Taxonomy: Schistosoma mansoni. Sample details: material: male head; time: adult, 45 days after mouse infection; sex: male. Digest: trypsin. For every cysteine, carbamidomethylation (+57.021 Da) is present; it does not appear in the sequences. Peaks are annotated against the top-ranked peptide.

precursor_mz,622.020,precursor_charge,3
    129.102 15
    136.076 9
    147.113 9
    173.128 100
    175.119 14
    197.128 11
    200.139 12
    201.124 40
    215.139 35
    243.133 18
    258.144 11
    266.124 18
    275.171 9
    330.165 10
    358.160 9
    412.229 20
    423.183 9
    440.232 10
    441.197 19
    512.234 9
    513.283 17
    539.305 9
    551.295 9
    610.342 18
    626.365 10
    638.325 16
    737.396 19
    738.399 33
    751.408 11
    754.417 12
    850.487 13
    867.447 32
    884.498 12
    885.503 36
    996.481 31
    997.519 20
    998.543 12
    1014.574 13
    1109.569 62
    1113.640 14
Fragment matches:
147.113,y(1) +K
275.171,y(2) +Q
412.229,y(3) +H
513.283,y(4) +T
626.365,y(5) +L
754.417,y(6) +Q
1014.574,y(8) +FI
1113.640,y(9) +V
201.124,b(2) +IS
751.408,b(7)
850.487,b(8) +V
129.102,y(1)-18
258.144,y(2)-17
737.396,y(6)-17
173.128,a(2)
Rank 1: ISLTAHQVFIQLTHQK
Assignment confidence: near certain
Close rivals: n/a
Molecular formula: C85H138N24O23; Calculated mass: 1863.0367 Da; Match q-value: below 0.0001; Protein: Dolichyl-diphosphooligosaccharide--protein glycosyltransferase subunit 2 (G4LWX4); Residues: 470-485; Observed mass: 1863.038 Da; Order taken from the database: I1-S2, L3-Q7, F9-I10